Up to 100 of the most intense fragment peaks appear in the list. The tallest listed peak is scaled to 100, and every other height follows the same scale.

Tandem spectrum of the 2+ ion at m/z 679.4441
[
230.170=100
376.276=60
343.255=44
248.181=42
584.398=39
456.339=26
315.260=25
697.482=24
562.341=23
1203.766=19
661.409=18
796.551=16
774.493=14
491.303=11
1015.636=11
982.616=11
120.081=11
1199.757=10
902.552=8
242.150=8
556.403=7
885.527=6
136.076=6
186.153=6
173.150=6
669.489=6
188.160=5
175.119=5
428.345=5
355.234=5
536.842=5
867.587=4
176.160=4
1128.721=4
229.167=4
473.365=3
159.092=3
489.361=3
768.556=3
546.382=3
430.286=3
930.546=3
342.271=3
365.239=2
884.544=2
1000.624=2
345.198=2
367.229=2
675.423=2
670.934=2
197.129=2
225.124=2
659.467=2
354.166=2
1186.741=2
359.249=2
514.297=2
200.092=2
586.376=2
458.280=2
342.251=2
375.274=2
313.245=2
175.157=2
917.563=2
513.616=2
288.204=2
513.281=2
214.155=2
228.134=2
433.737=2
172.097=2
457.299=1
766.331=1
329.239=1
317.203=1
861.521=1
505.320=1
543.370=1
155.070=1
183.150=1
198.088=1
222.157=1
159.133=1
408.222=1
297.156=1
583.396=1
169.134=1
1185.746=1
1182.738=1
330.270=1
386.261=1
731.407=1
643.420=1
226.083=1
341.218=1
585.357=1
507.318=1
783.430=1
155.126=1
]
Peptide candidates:
#1 (tmt)-LLQLVADK(tmt) (prob. 0.99)
Modified residues: a TMT 6/10/11-plex tag on the N-terminus and a TMT 6/10/11-plex tag on K8; Molecular formula: C57[13C]8H114N12[15N]2O16; Theoretical neutral mass: 1356.8746 Da; Precursor mass error: -0.7 ppm; Share of listed intensity explained: 68%; Bonds covered: 7 of 7; Source protein: Isochorismatase domain-containing protein 1 (ISOC1, Q96CN7); Protein positions: 266-273; Taxon: Homo sapiens; Neutral mass: 1356.874 Da
Fragment matches:
intact tag	230.17
y1	376.28
b1	343.26
b3	584.40
b2	456.34
a1	315.26
b4	697.48
y3	562.34
y4	661.41
b5	796.55
y5	774.49
y2	491.30
y7	1015.64
b7	982.62
y6	902.55
LQ internal	242.15
a3	556.40
y6-NH3	885.53
a4	669.49
a2	428.35
LQL internal	355.23
b6	867.59
a5	768.56
y6-H2O	884.54
precursor-NH3²⁺	670.93
y1-NH3	359.25
LQ-CO internal	214.16
QLV internal	341.22

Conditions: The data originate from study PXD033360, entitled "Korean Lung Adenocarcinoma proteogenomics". Sample origin: Homo sapiens. The protein sample was treated with trypsin for digestion. Setup: Q Exactive, HCD.